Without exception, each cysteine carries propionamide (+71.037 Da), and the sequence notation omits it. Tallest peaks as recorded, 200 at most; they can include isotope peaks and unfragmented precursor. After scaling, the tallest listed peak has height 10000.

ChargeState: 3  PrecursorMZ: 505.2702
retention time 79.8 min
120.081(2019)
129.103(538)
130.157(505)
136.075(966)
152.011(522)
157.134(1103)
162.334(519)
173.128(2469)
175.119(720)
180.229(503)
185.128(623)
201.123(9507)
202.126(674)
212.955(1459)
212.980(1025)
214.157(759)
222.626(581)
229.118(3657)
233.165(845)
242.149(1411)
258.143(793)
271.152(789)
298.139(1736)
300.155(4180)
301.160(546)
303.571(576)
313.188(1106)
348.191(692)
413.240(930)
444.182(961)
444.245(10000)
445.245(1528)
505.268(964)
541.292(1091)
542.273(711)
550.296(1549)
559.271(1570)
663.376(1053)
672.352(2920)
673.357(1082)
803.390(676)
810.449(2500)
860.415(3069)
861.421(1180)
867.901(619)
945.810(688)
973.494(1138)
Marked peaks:
* 444.245 = y4
* 222.626 = y4^2
* 559.271 = y5 +D
* 672.352 = y6 +L
* 803.390 = y7 +M
* 860.415 = y8 +G
* 973.494 = y9 +L
* 229.118 = b2 +DL
* 300.155 = b3 +A
* 413.240 = b4 +I
* 541.292 = b5 +Q
* 129.103 = y1-H2O
* 258.143 = y2-H2O
* 542.273 = y10-H2O^2
* 201.123 = a2
* 505.268 = p^3
* 157.134 = int. LA-CO
* 185.128 = int. LA
* 214.157 = int. IQ-CO
* 242.149 = int. IQ
* 298.139 = int. PAE
* 313.188 = int. AIQ
* 202.126 = a2+i
* 301.160 = b3+i
* 445.245 = y4+i
* 673.357 = y6+i
* 861.421 = y8+i
Peptide candidates:
1) DLAIQLGMLDPAEK (almost certain)
Chemical formula: C66H112N16O22S; Error: +2.0 ppm; Intensity explained: 72%; Bonds covered: 9 of 13; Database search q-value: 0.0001; Precursor neutral mass: 1512.789 Da; Order not fixed by the main ion series: D1-L2, P11-K14

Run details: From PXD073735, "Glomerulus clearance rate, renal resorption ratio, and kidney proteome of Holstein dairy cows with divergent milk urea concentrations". Species sampled: Bos taurus. Conditions of this sample: strain: German Holstein; material: kidney cortex and medulla; medium: total mixed ration, 15% crude protein. Protein cleavage by trypsin. MS instrument: Q Exactive HF.